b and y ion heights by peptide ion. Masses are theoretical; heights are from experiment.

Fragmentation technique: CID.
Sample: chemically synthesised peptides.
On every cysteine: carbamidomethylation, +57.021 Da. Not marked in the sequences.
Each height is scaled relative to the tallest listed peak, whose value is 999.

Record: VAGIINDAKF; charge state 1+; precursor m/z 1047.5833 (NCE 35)
294.181 ... 24 = y2, 341.218 ... 157 = b4, 365.218 ... 129 = y3, 454.302 ... 251 = b5, 480.245 ... 216 = y4
568.345 ... 175 = b6, 594.288 ... 614 = y5, 683.372 ... 596 = b7, 707.372 ... 513 = y6, 754.409 ... 686 = b8
820.456 ... 74 = y7, 877.478 ... 657 = y8, 882.504 ... 999 = b9, 948.515 ... 102 = y9

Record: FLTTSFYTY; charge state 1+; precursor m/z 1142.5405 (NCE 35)
362.207 ... 48 = b3, 446.192 ... 148 = y3, 463.255 ... 201 = b4, 550.287 ... 135 = b5, 593.261 ... 92 = y4
680.293 ... 159 = y5, 697.356 ... 477 = b6, 781.340 ... 238 = y6, 860.419 ... 919 = b7, 882.388 ... 342 = y7
961.467 ... 999 = b8, 995.472 ... 12 = y8

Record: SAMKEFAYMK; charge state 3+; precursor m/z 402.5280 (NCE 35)
147.113 ... 30 = y1, 159.076 ... 113 = b2, 209.610 ... 2 = b4²⁺, 221.112 ... 21 = y3²⁺, 256.630 ... 28 = y4²⁺
274.131 ... 21 = b5²⁺, 278.153 ... 31 = y2, 290.117 ... 12 = b3, 330.165 ... 30 = y5²⁺, 347.665 ... 17 = b6²⁺
418.212 ... 7 = b4, 441.217 ... 148 = y3, 458.733 ... 63 = y7²⁺, 464.715 ... 16 = b8²⁺, 512.254 ... 89 = y4
524.254 ... 999 = y8²⁺, 530.236 ... 35 = b9²⁺, 547.254 ... 32 = b5, 559.772 ... 100 = y9²⁺, 659.322 ... 27 = y5
694.323 ... 23 = b6, 765.360 ... 12 = b7, 788.365 ... 31 = y6, 916.460 ... 4 = y7, 928.423 ... 3 = b8

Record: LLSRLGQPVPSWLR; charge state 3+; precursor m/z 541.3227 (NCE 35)
175.119 ... 3 = y1, 227.175 ... 26 = b2, 235.658 ... 1 = b4²⁺, 281.161 ... 1 = y4²⁺, 288.203 ... 5 = y2
292.200 ... 1 = b5²⁺, 314.207 ... 2 = b3, 320.711 ... 1 = b6²⁺, 329.687 ... 107 = y5²⁺, 379.221 ... 1 = y6²⁺
384.740 ... 50 = b7²⁺, 427.748 ... 116 = y7²⁺, 433.266 ... 59 = b8²⁺, 470.309 ... 14 = b4, 474.282 ... 110 = y3
482.801 ... 999 = b9²⁺, 491.777 ... 5 = y8²⁺, 520.288 ... 17 = y9²⁺, 561.314 ... 11 = y4, 574.843 ... 3 = b11²⁺
576.830 ... 4 = y10²⁺, 583.393 ... 5 = b5, 640.414 ... 12 = b6, 658.367 ... 666 = y5, 667.883 ... 6 = b12²⁺
698.396 ... 215 = y12²⁺, 724.425 ... 5 = b13²⁺, 754.938 ... 30 = y13²⁺, 757.436 ... 5 = y6, 768.473 ... 85 = b7
854.488 ... 47 = y7, 865.525 ... 1 = b8, 964.594 ... 40 = b9, 982.547 ... 1 = y8, 1039.568 ... 1 = y9

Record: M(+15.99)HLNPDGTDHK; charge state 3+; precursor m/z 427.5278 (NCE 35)
147.113 ... 100 = y1, 200.103 ... 69 = y3²⁺, 250.627 ... 84 = y4²⁺, 256.618 ... 31 = b4²⁺, 279.138 ... 856 = y5²⁺
284.172 ... 179 = y2, 285.102 ... 320 = b2, 305.144 ... 255 = b5²⁺, 336.651 ... 112 = y6²⁺, 362.658 ... 232 = b6²⁺
385.177 ... 755 = y7²⁺, 391.169 ... 274 = b7²⁺, 398.186 ... 699 = b3, 399.199 ... 551 = y3, 442.199 ... 260 = y8²⁺
498.741 ... 337 = y9²⁺, 500.246 ... 129 = y4, 512.229 ... 999 = b4, 557.268 ... 978 = y5, 567.270 ... 223 = y10²⁺
567.735 ... 223 = b10²⁺, 609.281 ... 78 = b5, 672.295 ... 141 = y6, 724.308 ... 330 = b6, 769.348 ... 125 = y7
781.330 ... 13 = b7, 882.377 ... 16 = b8

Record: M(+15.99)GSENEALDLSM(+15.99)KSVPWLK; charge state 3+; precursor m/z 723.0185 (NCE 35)
205.064 ... 19 = b2, 260.197 ... 19 = y2, 272.168 ... 30 = y4²⁺, 292.096 ... 38 = b3, 421.139 ... 46 = b4
429.266 ... 39 = y7²⁺, 446.276 ... 22 = y3, 502.784 ... 61 = y8²⁺, 535.182 ... 76 = b5, 543.329 ... 490 = y4
546.299 ... 219 = y9²⁺, 602.842 ... 599 = y10²⁺, 642.397 ... 156 = y5, 660.355 ... 568 = y11²⁺, 664.224 ... 70 = b6
716.897 ... 302 = y12²⁺, 729.429 ... 103 = y6, 735.261 ... 47 = b7, 752.416 ... 663 = y13²⁺, 763.329 ... 158 = b14²⁺
812.863 ... 118 = b15²⁺, 816.937 ... 370 = y14²⁺, 857.524 ... 103 = y7, 861.390 ... 91 = b16²⁺, 938.480 ... 999 = y16²⁺
954.429 ... 219 = b17²⁺, 963.372 ... 275 = b9, 981.996 ... 654 = y17²⁺, 1004.560 ... 47 = y8, 1010.506 ... 522 = y18²⁺
1010.971 ... 522 = b18²⁺, 1076.456 ... 39 = b10, 1091.592 ... 23 = y9, 1163.489 ... 11 = b11, 1204.676 ... 30 = y10
1310.524 ... 13 = b12, 1319.703 ... 10 = y11, 1432.787 ... 2 = y12, 1624.719 ... 9 = b15, 1746.909 ... 1 = y15

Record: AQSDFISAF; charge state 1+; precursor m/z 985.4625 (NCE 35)
287.135 ... 10 = b3, 324.155 ... 9 = y3, 402.162 ... 28 = b4, 437.239 ... 24 = y4, 549.230 ... 76 = b5
584.308 ... 38 = y5, 662.314 ... 461 = b6, 699.335 ... 15 = y6, 749.346 ... 253 = b7, 786.367 ... 103 = y7
820.384 ... 999 = b8, 914.425 ... 3 = y8

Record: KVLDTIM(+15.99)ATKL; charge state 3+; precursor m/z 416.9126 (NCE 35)
132.102 ... 51 = y1, 171.131 ... 3 = b3²⁺, 181.126 ... 2 = y3²⁺, 216.644 ... 16 = y4²⁺, 228.171 ... 23 = b2
260.197 ... 39 = y2, 290.162 ... 839 = y5²⁺, 335.710 ... 363 = b6²⁺, 341.255 ... 64 = b3, 346.704 ... 34 = y6²⁺
361.245 ... 78 = y3, 409.228 ... 329 = b7²⁺, 432.282 ... 598 = y4, 444.747 ... 39 = b8²⁺, 454.742 ... 71 = y8²⁺
456.282 ... 25 = b4, 495.270 ... 45 = b9²⁺, 511.284 ... 25 = y9²⁺, 557.329 ... 345 = b5, 559.318 ... 330 = b10²⁺
579.317 ... 999 = y5, 670.413 ... 301 = b6, 692.401 ... 3 = y6, 817.449 ... 6 = b7, 888.486 ... 1 = b8
989.534 ... 17 = b9

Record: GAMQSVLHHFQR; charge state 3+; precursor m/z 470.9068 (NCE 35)
175.119 ... 10 = y1, 225.627 ... 1 = y3²⁺, 260.106 ... 117 = b3, 294.156 ... 44 = y4²⁺, 303.178 ... 12 = y2
362.686 ... 89 = y5²⁺, 388.165 ... 23 = b4, 412.708 ... 12 = b8²⁺, 419.228 ... 106 = y6²⁺, 450.246 ... 48 = y3
468.762 ... 2 = y7²⁺, 475.197 ... 1 = b5, 481.237 ... 11 = b9²⁺, 512.278 ... 552 = y8²⁺, 554.771 ... 7 = b10²⁺
574.265 ... 7 = b6, 576.307 ... 371 = y9²⁺, 587.305 ... 46 = y4, 618.801 ... 9 = b11²⁺, 641.827 ... 999 = y10²⁺
677.346 ... 4 = y11²⁺, 687.349 ... 5 = b7, 724.364 ... 16 = y5, 824.408 ... 6 = b8, 837.448 ... 7 = y6
936.516 ... 1 = y7, 961.467 ... 1 = b9, 1023.548 ... 2 = y8, 1108.536 ... 1 = b10